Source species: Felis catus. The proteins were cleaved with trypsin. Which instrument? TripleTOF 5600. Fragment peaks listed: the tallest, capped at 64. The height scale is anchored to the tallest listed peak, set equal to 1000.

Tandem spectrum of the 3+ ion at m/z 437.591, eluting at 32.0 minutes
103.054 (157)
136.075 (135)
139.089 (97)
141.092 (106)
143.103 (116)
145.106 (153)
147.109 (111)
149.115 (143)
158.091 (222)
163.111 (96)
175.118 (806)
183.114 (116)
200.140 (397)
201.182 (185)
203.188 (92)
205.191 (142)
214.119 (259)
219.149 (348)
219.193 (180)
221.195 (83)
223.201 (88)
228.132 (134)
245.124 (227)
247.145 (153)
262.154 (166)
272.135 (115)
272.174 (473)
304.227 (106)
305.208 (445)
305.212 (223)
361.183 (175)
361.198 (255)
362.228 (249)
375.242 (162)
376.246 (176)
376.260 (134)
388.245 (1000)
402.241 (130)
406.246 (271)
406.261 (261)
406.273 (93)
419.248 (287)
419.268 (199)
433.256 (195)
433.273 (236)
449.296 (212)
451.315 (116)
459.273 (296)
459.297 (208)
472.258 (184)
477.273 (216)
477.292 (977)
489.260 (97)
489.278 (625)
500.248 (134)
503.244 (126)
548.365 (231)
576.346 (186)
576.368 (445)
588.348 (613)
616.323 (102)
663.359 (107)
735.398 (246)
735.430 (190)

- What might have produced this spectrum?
  [iTRAQ8plex]-TAVFVNISR
Est. probability: 0.99

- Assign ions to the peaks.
  158.091 y1-NH3, 175.118 y1, 245.124 y2-NH3, 262.154 y2, 305.212 cleaved tag, 375.242 y3, 406.261 b1, 449.296 a2, 472.258 y4-NH3, 477.292 b2, 489.278 y4, 548.365 a3, 576.368 b3, 588.348 y5

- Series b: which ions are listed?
  b1, b2 and b3.

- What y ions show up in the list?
  y1, y2, y3, y4 and y5.

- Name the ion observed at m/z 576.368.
  That peak, m/z 576.368, is b3: the first 3 residues (TAV), charge 1+.